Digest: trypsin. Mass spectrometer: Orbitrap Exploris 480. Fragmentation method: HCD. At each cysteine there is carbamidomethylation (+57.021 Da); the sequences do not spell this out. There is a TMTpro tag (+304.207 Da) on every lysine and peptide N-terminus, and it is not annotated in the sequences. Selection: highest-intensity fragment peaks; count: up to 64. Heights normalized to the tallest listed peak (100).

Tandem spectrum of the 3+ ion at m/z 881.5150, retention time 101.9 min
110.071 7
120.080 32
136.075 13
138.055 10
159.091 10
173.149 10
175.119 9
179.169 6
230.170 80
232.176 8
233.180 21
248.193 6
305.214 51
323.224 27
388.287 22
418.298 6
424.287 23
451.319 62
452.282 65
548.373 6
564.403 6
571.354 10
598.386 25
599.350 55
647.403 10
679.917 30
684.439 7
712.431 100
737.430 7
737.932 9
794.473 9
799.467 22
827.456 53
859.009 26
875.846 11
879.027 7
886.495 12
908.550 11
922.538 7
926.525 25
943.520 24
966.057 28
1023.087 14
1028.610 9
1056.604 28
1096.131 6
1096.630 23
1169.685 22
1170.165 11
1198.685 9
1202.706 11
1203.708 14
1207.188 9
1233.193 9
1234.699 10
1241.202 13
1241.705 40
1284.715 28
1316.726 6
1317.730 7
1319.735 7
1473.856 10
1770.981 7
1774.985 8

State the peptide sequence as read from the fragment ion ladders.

Precursor at m/z 881.5150 and 3+, hence neutral mass 2641.523 Da.

y series, read from the C-terminus, starting from water plus a proton (19.018):
y1 451.319: +432.301 = K(+304.21)
y2 598.386: +147.067 = F
y4 827.456: +229.070 = a gap (could be D + N, in either order)
y5 926.525: +99.069 = V
y7 1473.856: +547.331 = a gap (could be D + K(+304.21), in either order)
Difference between MH+ and the last y ion: 1168.67 = a gap, not read here

b ions, from the N-terminus, starting at a proton (1.007):
b1 452.282: +451.275 = F with the terminal +304.21
b2 599.350: +147.068 = F
b3 712.431: +113.081 = L/I
b4 799.467: +87.036 = S
b5 886.495: +87.028 = S
b6 943.520: +57.025 = G
b7 1056.604: +113.084 = L/I
b8 1169.685: +113.081 = L/I
b9 1284.715: +115.030 = D

Given the precursor mass, the b ion at 1284.715 and the y ion at 926.525 break bonds that are 432.30 apart: K(+304.21)

Result: FFLSSGLLDKV<gap 229.070>FK, incomplete where a mass is shown. Each L may be isoleucine.

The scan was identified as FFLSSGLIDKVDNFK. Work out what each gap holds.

- DN: calculated 229.070, observed 229.070
Total: 2641.530 Da calculated, 2641.523 Da from the precursor.

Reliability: 99%
What each peak is: 712.431 b3 | 452.282 b1 | 451.319 y1 | 599.350 b2 | 827.456 y4 | 305.214 cleaved tag | 120.080 immonium F | 679.917 y6++ | 1056.604 b7 | 966.057 b12++ | 1284.715 b9 | 859.009 b10++ | 598.386 y2 | 926.525 y5 | 943.520 b6 | 424.287 a1 | 799.467 b4 | 1169.685 b8 | 1023.087 b13++ | 886.495 b5 | 875.846 parent-NH3+++ | 908.550 b11++ | 647.403 internal DKV | 1473.856 y7 | 571.354 a2 | 737.932 y7++ isotope | 1028.610 a7 | 879.027 y10++ | 684.439 a3 | 737.430 y7++ | 922.538 y11++ | 1096.131 y14++